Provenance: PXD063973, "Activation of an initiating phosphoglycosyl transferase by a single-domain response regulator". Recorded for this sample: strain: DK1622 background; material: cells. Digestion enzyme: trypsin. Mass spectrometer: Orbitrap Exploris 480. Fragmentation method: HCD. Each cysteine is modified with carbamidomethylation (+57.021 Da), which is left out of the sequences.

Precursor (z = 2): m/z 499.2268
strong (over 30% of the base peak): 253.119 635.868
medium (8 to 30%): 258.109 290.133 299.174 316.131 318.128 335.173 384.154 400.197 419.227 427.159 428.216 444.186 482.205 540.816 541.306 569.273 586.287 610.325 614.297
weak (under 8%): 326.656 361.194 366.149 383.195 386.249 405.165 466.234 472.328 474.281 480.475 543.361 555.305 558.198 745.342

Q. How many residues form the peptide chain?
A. Residues: 8.

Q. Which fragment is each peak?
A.
- 253.119: y2
- 384.154: y3
- 299.174: b3
- 428.216: b4
- 614.297: b5
- 745.342: b6
- 366.149: y3-H2O
- 405.165: internal-WMS

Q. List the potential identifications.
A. GIQEWMSF
Probability: 95%

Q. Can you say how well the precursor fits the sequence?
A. The deviation from the calculated m/z of 499.2260 is +1.5 ppm.

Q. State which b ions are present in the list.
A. b3, b4, b5 and b6.

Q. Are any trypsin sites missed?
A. No site was missed.